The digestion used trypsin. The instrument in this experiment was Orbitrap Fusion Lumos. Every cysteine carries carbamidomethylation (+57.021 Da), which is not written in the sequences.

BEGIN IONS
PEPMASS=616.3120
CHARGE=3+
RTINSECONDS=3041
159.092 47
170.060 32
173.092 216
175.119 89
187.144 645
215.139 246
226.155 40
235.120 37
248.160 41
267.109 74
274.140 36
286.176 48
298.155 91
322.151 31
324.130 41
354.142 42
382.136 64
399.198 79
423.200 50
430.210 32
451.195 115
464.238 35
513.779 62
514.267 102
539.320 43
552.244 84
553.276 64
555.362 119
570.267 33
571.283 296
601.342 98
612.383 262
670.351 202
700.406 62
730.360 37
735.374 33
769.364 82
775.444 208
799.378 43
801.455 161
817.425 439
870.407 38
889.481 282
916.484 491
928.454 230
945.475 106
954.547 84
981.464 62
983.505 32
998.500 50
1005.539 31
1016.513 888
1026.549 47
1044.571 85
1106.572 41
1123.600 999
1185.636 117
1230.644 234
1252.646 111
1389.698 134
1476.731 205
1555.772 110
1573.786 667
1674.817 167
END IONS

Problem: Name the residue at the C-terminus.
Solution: Arginine (R).

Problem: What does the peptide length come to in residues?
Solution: Its length is 17 residues.

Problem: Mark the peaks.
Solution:
173.09	b(2)
175.12	y(1)
274.14	b(3)
322.15	internal PSH
354.14	internal SHE
423.20	internal TPSH
451.20	internal PSHE
513.78	y(9)(2+)
555.36	y(5)
612.38	y(6)
730.36	y(13)-NH3(2+)
775.44	y(7)
889.48	y(8)
1026.55	y(9)
1106.57	y(10)-NH3
1123.60	y(10)
1252.65	y(11)
1389.70	y(12)
1476.73	y(13)
1555.77	y(14)-H2O
1573.79	y(14)

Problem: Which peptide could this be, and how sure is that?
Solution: TATPSHEPHNYGPAVLR (secure, 99%)
Probably co-isolated: TIAQFVGHETK, charge 2, m/z 615.83; its peaks: b(2) 215.14, y(2) 248.16, b(3) 286.18, y(5) 571.28, y(6) 670.35, y(7) 817.43, y(8) 945.48, y(9) 1016.51